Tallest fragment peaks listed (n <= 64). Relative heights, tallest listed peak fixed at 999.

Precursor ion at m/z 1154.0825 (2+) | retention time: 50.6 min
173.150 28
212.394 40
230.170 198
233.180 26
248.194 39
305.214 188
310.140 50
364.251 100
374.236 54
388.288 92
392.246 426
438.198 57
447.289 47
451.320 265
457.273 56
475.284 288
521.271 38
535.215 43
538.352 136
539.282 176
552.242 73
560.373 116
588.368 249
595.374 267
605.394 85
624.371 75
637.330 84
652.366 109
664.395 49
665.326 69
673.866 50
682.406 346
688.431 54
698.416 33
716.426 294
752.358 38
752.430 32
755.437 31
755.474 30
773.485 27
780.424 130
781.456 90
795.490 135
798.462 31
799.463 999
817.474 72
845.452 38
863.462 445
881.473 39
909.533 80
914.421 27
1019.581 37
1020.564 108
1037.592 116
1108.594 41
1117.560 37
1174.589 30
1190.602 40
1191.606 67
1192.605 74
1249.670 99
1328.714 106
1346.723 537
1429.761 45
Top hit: (tmtpro)-SM(ox)LQT(ph)PPDQNLSGSK(tmtpro)
Probability: 0.99
Other candidates: none
Elemental formula: C82[13C]14H162N21[15N]4O35PS
Theoretical neutral mass: 2306.1475 Da
Precursor error: +1.3 ppm
Explained intensity: 66%
Cleavages seen: 13 of 14
From protein: Serine/arginine repetitive matrix protein 2 (Srrm2, Q8BTI8)
Species: Mus musculus
Observed mass: 2306.150 Da
Order taken from the database: P7-D8
Matched peaks:
173.150 28 unassigned
212.394 40 unassigned
230.170 198 unassigned
233.180 26 unassigned
248.194 39 unassigned
305.214 188 whole tag
310.140 50 internal PPD
364.251 100 a1+
374.236 54 unassigned
388.288 92 unassigned
392.246 426 b1+
438.198 57 internal PPDQ
447.289 47 unassigned
451.320 265 y1+
457.273 56 unassigned
475.284 288 b2-CH4SO+
521.271 38 b2-H2O+
535.215 43 unassigned
538.352 136 y2+
539.282 176 b2+
552.242 73 internal PPDQN
560.373 116 unassigned
588.368 249 b3-CH4SO+
595.374 267 y3+
605.394 85 unassigned
624.371 75 a3+
637.330 84 unassigned
652.366 109 b3+
664.395 49 y4-H2O+
665.326 69 internal PPDQNL
673.866 50 y10++
682.406 346 y4+
688.431 54 unassigned
698.416 33 unassigned
716.426 294 b4-CH4SO+
752.358 38 unassigned
752.430 32 a4+
755.437 31 unassigned
755.474 30 unassigned
773.485 27 unassigned
780.424 130 b4+
781.456 90 unassigned
795.490 135 y5+
798.462 31 unassigned
799.463 999 unassigned
817.474 72 unassigned
845.452 38 unassigned
863.462 445 b5-H3PO4+
881.473 39 unassigned
909.533 80 y6+
914.421 27 unassigned
1019.581 37 y7-H2O+
1020.564 108 y7-NH3+
1037.592 116 y7+
1108.594 41 unassigned
1117.560 37 unassigned
1174.589 30 unassigned
1190.602 40 unassigned
1191.606 67 unassigned
1192.605 74 unassigned
1249.670 99 y9+
1328.714 106 y10-H2O+
1346.723 537 y10+
1429.761 45 y11-H3PO4+

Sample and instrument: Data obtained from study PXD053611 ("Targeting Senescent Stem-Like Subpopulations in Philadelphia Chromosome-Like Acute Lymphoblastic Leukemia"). Sampled organism(s): Mus musculus. Experimental condition: run type: fraction series; material: leukemia cells from xenograft; health: CRLF2-rearranged Ph-like B-cell acute lymphoblastic leukemia; treatment: ruxolitinib in vivo; extract: TiO2 phosphopeptide enrichment; mixed channels: ruxolitinib 0, 3, 7, 28, 56 days in two xenograft models; fraction: 16. The protein sample was treated with trypsin for digestion. Recorded with HCD fragmentation (instrument: Q Exactive HF).